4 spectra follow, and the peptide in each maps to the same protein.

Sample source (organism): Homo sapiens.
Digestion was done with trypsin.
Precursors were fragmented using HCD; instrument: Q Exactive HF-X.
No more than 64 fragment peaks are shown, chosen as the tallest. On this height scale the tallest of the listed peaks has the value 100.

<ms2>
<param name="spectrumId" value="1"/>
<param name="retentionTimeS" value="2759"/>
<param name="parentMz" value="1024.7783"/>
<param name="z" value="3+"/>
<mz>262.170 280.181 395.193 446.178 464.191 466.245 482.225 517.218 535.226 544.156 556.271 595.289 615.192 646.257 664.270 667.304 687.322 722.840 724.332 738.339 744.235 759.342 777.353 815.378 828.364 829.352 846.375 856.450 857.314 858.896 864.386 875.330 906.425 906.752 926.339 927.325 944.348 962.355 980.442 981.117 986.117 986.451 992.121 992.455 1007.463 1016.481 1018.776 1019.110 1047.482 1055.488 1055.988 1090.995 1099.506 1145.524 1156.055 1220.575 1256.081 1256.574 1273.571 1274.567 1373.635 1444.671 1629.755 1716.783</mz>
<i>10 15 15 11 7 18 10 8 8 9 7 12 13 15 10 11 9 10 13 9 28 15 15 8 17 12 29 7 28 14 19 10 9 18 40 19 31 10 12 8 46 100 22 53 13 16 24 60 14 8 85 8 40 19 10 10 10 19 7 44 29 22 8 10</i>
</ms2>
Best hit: EQS(ph)HAEISPPAESGQAVEEC(cam)K(+4)EEGEEK(+4) (0.99)
Peak identities: {"y2": 280.181, "y4": 466.245, "y5": 595.289, "y6": 724.332, "y7": 856.450, "y8": 1016.481, "y9": 1145.524, "y10": 1274.567, "y11": 1373.635, "y11^2": 687.322, "y12": 1444.671, "y12^2": 722.840, "y14": 1629.755, "y14^2": 815.378, "y15": 1716.783, "y15^2": 858.896, "y18^2": 1007.463, "y19^2": 1055.988, "y20^2": 1099.506, "y21^2": 1156.055, "y22^2": 1220.575, "y23^2": 1256.081, "b7": 875.330, "b8": 962.355, "y2-18": 262.170, "y19-17^2": 1047.482, "y20-17^2": 1090.995, "b4-98": 464.191, "b4-18": 544.156, "b5-98": 535.226, "b5-18": 615.192, "b6-98": 664.270, "b6-18": 744.235, "b7-98": 777.353, "b7-18": 857.314, "b8-98": 864.386, "b8-18": 944.348, "prec-98^3": 992.121, "prec-18^3": 1018.776, "prec-17^3": 1019.110, "internal-PPAE": 395.193, "internal-PPAES": 482.225, "prec-98^3 isotope": 992.455, "y23^2 isotope": 1256.574}

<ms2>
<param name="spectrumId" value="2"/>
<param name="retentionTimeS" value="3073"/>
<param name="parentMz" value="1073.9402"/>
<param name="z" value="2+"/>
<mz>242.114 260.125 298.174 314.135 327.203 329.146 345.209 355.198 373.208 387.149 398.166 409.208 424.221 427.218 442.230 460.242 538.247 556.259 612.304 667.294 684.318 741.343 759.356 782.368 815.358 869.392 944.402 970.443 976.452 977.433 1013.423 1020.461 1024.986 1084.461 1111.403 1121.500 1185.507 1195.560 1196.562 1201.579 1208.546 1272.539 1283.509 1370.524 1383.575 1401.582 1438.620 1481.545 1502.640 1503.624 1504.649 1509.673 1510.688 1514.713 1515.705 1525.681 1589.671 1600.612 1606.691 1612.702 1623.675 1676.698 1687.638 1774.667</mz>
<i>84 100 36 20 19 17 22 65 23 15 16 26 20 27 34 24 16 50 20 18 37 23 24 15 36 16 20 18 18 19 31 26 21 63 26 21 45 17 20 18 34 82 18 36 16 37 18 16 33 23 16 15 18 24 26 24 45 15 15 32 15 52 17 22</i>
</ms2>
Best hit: SATLSSTESTAS(ph)EMQEEM(ox)K(+4) (0.99)
Peak identities: {"y2": 298.174, "y3": 427.218, "y4": 556.259, "y5": 684.318, "y6": 815.358, "y7": 944.402, "y8": 1111.403, "y11": 1370.524, "y13": 1600.612, "y14": 1687.638, "y15": 1774.667, "b3": 260.125, "b4": 373.208, "b5": 460.242, "y3-18": 409.208, "y4-18": 538.247, "y5-17": 667.294, "y8-98": 1013.423, "y9-98": 1084.461, "y10-98": 1185.507, "y11-98": 1272.539, "y12-98": 1401.582, "y12-18": 1481.545, "y13-98": 1502.640, "y14-98": 1589.671, "y15-98": 1676.698, "b3-18": 242.114, "b4-18": 355.198, "b5-18": 442.230, "b8-18": 759.356, "internal-QEE": 387.149}

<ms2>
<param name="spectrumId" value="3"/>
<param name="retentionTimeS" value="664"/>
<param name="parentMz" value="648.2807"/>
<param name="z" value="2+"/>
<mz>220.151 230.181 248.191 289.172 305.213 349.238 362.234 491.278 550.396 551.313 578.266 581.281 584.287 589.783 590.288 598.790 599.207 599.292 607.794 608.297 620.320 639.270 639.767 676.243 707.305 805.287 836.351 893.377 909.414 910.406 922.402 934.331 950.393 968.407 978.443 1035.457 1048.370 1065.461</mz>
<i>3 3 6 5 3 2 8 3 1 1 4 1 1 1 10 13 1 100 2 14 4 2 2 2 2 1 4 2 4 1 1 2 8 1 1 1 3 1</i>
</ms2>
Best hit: R(+6)GS(ph)SSDEEGGPK(+4) (0.95)
Peak identities: {"y2": 248.191, "y3": 305.213, "y4": 362.234, "y5": 491.278, "y6": 620.320, "y9": 909.414, "b2": 220.151, "b6": 676.243, "b7": 805.287, "b8": 934.331, "b10": 1048.370, "y2-18": 230.181, "y10-98": 978.443, "y11-98": 1035.457, "b3-98": 289.172, "b6-98": 578.266, "b7-98": 707.305, "b8-98": 836.351, "b9-98": 893.377, "b10-98": 950.393, "prec-98^2": 599.292, "prec-18^2": 639.270, "prec-17^2": 639.767}

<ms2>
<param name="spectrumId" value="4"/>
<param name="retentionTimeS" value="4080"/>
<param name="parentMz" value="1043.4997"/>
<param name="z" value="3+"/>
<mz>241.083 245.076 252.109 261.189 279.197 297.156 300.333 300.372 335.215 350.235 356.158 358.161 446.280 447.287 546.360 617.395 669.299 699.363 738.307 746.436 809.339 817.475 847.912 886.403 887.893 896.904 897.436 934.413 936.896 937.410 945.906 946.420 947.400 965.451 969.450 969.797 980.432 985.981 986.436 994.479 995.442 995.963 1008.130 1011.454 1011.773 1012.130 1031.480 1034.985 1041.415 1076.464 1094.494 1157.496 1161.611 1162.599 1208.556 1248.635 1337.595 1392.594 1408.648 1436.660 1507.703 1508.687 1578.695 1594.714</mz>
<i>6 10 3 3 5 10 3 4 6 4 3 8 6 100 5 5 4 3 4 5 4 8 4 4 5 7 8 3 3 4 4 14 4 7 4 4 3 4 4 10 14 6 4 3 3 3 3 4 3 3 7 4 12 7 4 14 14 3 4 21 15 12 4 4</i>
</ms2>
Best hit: DEIVEIHEENEVASGTQSGGTEAEAVPAQK(+4) (0.99)
Peak identities: {"y2": 279.197, "y3": 350.235, "y4": 447.287, "y5": 546.360, "y6": 617.395, "y7": 746.436, "y8": 817.475, "y12": 1161.611, "y13": 1248.635, "b2": 245.076, "b3": 358.161, "b6": 699.363, "b8": 965.451, "b9": 1094.494, "b10": 1208.556, "b11": 1337.595, "b11^2": 669.299, "b12": 1436.660, "b13": 1507.703, "b14": 1594.714, "y2-18": 261.189, "internal-PAQ": 297.156}

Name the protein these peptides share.
A-kinase anchor protein 12 (AKAP12, Q02952).